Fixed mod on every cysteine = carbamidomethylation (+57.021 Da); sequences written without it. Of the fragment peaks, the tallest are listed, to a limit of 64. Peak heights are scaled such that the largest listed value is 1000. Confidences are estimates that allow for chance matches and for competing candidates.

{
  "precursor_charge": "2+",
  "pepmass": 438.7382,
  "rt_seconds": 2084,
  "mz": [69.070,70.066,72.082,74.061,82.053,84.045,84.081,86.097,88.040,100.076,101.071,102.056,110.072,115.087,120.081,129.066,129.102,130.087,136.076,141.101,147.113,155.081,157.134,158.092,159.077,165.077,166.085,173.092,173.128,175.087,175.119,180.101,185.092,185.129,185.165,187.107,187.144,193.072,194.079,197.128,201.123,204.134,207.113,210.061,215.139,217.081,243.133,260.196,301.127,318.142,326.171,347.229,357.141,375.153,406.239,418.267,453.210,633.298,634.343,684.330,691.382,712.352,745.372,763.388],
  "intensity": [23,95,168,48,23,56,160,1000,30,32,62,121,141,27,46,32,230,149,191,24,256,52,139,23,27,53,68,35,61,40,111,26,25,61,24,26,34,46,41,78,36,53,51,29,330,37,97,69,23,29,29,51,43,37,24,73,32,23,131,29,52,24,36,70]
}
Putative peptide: LETDASLK
P(correct): 99%
Other possibilities: -
PTMs: none; Formula: C37H65N9O15; Monoisotopic mass: 875.4600 Da; Precursor error: +2.1 ppm; Matched intensity: 59%; Backbone bonds with an ion: 6 of 7; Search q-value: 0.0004; Neutral mass: 875.462 Da
Marked peaks: 74.061 -> Imm-T | 84.045 -> Imm-E-H2O | 84.081 -> Imm-K-NH3 | 86.097 -> Imm-L/I | 88.040 -> Imm-D | 102.056 -> Imm-E | 129.102 -> y1-H2O | 130.087 -> y1-NH3 | 147.113 -> y1 | 159.077 -> int. AS | 201.123 -> y4-NH3^2+ | 215.139 -> a2 | 217.081 -> int. TD | 243.133 -> b2 | 260.196 -> y2 | 326.171 -> b3-H2O | 347.229 -> y3 | 375.153 -> int. TDAS | 418.267 -> y4 | 634.343 -> y6 | 712.352 -> b7-H2O | 745.372 -> y7-H2O | 763.388 -> y7

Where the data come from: The study covers Caenorhabditis elegans and Homo sapiens. The digestion used trypsin. Run on Q Exactive HF, fragmented with HCD.